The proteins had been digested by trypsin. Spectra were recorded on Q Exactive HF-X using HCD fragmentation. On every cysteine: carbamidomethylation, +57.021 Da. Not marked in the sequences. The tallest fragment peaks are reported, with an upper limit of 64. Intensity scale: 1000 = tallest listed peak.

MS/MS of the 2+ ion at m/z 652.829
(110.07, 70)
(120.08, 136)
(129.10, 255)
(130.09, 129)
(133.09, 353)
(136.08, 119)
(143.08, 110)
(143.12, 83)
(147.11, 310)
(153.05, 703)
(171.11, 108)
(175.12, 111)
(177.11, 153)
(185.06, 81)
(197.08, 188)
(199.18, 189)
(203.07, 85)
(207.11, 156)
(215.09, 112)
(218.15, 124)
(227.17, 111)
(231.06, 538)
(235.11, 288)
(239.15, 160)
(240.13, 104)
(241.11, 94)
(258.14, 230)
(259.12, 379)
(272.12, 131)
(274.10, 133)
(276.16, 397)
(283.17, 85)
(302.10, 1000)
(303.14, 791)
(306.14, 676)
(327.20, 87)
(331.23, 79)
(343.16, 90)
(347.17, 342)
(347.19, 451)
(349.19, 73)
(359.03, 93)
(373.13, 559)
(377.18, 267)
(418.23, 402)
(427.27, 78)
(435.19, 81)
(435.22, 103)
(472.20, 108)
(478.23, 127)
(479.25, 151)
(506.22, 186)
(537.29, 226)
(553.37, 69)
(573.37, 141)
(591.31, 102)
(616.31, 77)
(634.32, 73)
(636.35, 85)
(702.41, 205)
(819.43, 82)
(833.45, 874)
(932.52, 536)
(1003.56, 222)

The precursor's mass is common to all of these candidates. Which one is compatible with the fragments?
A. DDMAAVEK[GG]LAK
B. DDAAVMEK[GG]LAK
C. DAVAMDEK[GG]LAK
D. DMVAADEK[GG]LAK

Answer: B
Totals of matched b and y ions: 6 for A, 12 for B, 5 for C and 5 for D.

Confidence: high
Annotated peaks:
129.10  y1-H2O
130.09  y1-NH3
147.11  y1
203.07  a2
218.15  y2
231.06  b2
274.10  a3
302.10  b3
331.23  y3
373.13  b4
427.27  internal-K[GG]LA
472.20  b5
573.37  y4
616.31  internal-MEK[GG]L
702.41  y5
833.45  y6
932.52  y7
1003.56  y8